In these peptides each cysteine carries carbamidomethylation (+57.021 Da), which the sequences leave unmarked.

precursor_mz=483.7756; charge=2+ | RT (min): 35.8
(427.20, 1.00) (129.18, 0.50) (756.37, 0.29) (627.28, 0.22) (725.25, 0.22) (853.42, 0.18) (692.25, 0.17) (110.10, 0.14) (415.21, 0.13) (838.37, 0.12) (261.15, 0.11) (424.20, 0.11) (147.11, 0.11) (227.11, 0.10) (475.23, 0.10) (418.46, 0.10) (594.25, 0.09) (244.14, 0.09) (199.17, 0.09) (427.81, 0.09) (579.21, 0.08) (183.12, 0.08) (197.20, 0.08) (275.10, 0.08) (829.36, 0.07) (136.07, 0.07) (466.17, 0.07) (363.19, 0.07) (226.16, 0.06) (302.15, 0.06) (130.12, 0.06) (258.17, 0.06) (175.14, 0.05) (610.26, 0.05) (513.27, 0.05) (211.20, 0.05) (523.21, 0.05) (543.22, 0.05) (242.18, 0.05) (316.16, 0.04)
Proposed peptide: not identified
Neutral mass: 965.537 Da

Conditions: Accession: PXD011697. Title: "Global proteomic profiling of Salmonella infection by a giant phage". Source organism: Salmonella phage SPN3US. Sample conditions: material: cells; medium: M9CA medium with glucose. The digestion used trypsin. These spectra were measured on Orbitrap Fusion Lumos. MS2 resolution: low (0.5 m/z tolerance).